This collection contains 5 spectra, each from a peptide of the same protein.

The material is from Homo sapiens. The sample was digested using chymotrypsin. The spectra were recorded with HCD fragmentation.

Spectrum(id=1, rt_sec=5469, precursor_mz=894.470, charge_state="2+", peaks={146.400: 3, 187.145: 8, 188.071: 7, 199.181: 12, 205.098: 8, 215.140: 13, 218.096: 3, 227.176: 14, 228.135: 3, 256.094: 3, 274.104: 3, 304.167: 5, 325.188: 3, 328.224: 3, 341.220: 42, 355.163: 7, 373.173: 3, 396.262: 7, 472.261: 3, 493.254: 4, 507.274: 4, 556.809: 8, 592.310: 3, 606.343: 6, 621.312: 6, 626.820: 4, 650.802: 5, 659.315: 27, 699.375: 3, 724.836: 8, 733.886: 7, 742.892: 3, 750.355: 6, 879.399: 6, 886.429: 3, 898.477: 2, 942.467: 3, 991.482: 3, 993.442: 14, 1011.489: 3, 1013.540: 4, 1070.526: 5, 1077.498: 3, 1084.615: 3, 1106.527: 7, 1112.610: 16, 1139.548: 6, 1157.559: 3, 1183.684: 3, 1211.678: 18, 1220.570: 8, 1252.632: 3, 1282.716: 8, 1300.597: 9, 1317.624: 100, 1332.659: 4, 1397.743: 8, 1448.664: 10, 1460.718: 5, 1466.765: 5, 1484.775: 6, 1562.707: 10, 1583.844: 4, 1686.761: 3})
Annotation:
- y1, 205.098
- y2, 304.167
- y12, 1332.659
- y14, 1460.718
- b2, 215.140
- b3, 328.224
- b10, 1013.540
- b10 2+, 507.274
- b11, 1112.610
- b11 2+, 556.809
- b12, 1211.678
- b12 2+, 606.343
- b13, 1282.716
- b14, 1397.743
- b14 2+, 699.375
- b15, 1484.775
- b15 2+, 742.892
- b16, 1583.844
- y8-H2O, 886.429
- b15-H2O, 1466.765
- b15-H2O 2+, 733.886
- a2, 187.145
- a11, 1084.615
- a12, 1183.684
- internal-ADS-H2O, 256.094
- internal-ADS, 274.104
- internal-VADS, 373.173
Putative IDs:
* TLIGASGQREVVADSVW 99%

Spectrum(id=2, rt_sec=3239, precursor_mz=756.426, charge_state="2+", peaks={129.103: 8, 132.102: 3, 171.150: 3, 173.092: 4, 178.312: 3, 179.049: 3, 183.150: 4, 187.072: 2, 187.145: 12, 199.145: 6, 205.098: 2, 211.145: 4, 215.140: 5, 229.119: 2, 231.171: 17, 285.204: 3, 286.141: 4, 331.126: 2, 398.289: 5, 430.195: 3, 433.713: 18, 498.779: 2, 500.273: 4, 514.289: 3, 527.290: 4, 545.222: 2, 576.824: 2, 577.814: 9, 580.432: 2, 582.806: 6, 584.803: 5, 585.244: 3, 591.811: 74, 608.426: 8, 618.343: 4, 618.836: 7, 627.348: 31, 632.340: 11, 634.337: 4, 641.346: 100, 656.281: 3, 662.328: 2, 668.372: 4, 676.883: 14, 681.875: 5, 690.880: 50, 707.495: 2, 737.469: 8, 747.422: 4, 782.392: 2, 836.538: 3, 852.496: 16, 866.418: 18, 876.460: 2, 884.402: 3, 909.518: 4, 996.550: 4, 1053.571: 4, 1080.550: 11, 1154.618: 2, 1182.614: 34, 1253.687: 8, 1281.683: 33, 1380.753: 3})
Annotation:
- y1, 132.102
- y2, 231.171
- b2, 285.204
- b3, 398.289
- b5, 608.426
- b6, 737.469
- b7, 852.496
- b8, 909.518
- b9, 996.550
- b9 2+, 498.779
- b10, 1053.571
- b10 2+, 527.290
- b11, 1182.614
- b11 2+, 591.811
- b12, 1281.683
- b12 2+, 641.346
- b13, 1380.753
- b13 2+, 690.880
- b11-H2O 2+, 582.806
- b12-H2O 2+, 632.340
- b13-H2O 2+, 681.875
- a5, 580.432
- a11, 1154.618
- a12, 1253.687
- prec-H2O 2+, 747.422
- internal-VV-CO, 171.150
- internal-IP-CO, 183.150
- internal-GE, 187.072
- internal-VV, 199.145
- internal-IP, 211.145
- internal-EV, 229.119
- internal-GEV, 286.141
- internal-GSGE, 331.126
Putative IDs:
* KRIPIEDGSGEVVL 99%

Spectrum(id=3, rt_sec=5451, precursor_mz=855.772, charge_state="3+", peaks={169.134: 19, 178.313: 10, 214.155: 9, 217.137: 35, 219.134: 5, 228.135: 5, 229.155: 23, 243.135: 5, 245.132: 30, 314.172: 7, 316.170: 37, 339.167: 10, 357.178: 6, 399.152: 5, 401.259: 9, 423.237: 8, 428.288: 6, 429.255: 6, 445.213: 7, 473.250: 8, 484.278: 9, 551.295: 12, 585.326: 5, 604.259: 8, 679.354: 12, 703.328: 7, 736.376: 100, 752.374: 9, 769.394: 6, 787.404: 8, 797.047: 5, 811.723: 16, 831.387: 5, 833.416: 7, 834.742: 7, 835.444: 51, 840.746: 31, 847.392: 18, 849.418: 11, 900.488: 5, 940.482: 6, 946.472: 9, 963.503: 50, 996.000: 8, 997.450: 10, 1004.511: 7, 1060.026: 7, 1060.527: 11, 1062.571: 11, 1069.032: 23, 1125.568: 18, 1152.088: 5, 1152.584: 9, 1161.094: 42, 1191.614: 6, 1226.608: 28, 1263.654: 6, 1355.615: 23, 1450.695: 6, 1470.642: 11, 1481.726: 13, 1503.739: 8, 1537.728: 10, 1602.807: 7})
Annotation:
- y3, 423.237
- y4, 551.295
- y5, 679.354
- y6, 736.376
- y7, 835.444
- y8, 963.503
- y9, 1062.571
- y10, 1191.614
- y13, 1450.695
- y14, 1537.728
- y15 2+, 833.416
- y17 2+, 940.482
- y18 2+, 1004.511
- y19 2+, 1069.032
- y20 2+, 1125.568
- y21 2+, 1161.094
- y22 2+, 1226.608
- b2, 245.132
- b3, 316.170
- b4, 429.255
- b7, 787.404
- b8, 900.488
- b14, 1503.739
- b14 2+, 752.374
- b15, 1602.807
- y8-NH3, 946.472
- y8-H2O 2+, 473.250
- y18-NH3 2+, 996.000
- y19-H2O 2+, 1060.026
- y19-NH3 2+, 1060.527
- y21-H2O 2+, 1152.088
- y21-NH3 2+, 1152.584
- b7-H2O, 769.394
- a2, 217.137
- a4, 401.259
- internal-VQ, 228.135
- internal-IE, 243.135
- internal-AIE, 314.172
- internal-EVQ-H2O, 339.167
- internal-EVQ, 357.178
- internal-MAIE, 445.213
Putative IDs:
* IMAIEQTIKSGSDEVQVGQQRTF 99%

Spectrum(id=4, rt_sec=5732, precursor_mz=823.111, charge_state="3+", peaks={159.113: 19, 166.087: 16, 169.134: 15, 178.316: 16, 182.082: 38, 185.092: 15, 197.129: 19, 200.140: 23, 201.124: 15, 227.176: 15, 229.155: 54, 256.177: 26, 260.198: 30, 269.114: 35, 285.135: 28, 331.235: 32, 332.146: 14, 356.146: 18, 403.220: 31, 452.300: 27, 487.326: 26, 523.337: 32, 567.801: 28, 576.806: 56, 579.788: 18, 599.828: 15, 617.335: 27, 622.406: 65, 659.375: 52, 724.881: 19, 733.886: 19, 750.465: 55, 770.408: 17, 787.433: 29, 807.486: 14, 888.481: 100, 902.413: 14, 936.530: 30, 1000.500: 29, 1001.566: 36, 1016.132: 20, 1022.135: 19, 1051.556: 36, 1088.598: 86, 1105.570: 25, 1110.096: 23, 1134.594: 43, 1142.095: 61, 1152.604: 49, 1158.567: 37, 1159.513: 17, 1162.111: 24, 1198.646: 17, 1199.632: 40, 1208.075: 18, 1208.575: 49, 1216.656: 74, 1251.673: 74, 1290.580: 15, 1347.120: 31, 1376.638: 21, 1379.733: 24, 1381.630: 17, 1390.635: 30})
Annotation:
- y2, 260.198
- y3, 331.235
- y5, 487.326
- y7, 659.375
- y8, 787.433
- y9, 888.481
- y10, 1001.566
- y11, 1088.598
- y12, 1216.656
- b2, 256.177
- b4, 452.300
- b5, 523.337
- b6, 622.406
- b7, 750.465
- b8, 807.486
- b9, 936.530
- b10, 1051.556
- b11, 1152.604
- b11 2+, 576.806
- b12, 1251.673
- b13, 1379.733
- b14 2+, 733.886
- y8-NH3, 770.408
- y12-H2O, 1198.646
- y12-NH3, 1199.632
- y12-H2O 2+, 599.828
- b11-H2O, 1134.594
- b11-H2O 2+, 567.801
- b12-H2O 2+, 617.335
- b14-H2O 2+, 724.881
- internal-VP-CO, 169.134
- internal-VP, 197.129
- internal-AK, 200.140
- internal-TV, 201.124
Putative IDs:
* RVPVAVQGEDTVQSLTQGDGVAKL 99%

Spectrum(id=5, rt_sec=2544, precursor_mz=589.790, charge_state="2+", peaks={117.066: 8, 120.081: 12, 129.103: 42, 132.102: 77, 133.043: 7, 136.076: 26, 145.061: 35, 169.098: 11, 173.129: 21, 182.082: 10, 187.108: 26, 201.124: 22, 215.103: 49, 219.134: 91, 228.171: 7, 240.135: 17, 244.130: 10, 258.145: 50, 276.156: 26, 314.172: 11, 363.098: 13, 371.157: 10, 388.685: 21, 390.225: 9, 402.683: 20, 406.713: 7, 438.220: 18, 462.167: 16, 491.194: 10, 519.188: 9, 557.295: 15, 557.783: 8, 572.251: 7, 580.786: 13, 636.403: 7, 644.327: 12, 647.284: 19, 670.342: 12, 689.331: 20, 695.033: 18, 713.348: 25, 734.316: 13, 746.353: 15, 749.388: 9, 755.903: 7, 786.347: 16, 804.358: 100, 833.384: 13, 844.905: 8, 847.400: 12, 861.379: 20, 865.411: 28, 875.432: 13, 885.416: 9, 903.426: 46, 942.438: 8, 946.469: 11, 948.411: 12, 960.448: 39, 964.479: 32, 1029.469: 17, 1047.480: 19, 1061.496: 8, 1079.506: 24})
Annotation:
- y1, 132.102
- y2, 219.134
- y3, 276.156
- y8, 865.411
- y9, 964.479
- y10, 1079.506
- b2, 215.103
- b3, 314.172
- b5, 557.295
- b6, 644.327
- b7, 804.358
- b7 2+, 402.683
- b8, 903.426
- b9, 960.448
- b10, 1047.480
- y2-H2O, 201.124
- y3-H2O, 258.145
- y8-H2O, 847.400
- y9-H2O, 946.469
- y10-H2O, 1061.496
- b7-H2O, 786.347
- b8-H2O, 885.416
- b9-H2O, 942.438
- b10-H2O, 1029.469
- a2, 187.108
- a8, 875.432
- prec-H2O 2+, 580.786
- internal-GS-CO, 117.066
- internal-GS, 145.061
- internal-VK, 228.171
- internal-KD, 244.130
- internal-DSC[Carbamidomethyl], 363.098
- internal-DSC[Carbamidomethyl]V, 462.167
- internal-KDSC[Carbamidomethyl], 491.194
- C(cam) immonium, 133.043
Putative IDs:
* VDVKDSC[Carbamidomethyl]VGSL 99%

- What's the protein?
  Complement C3 (C3, P01024).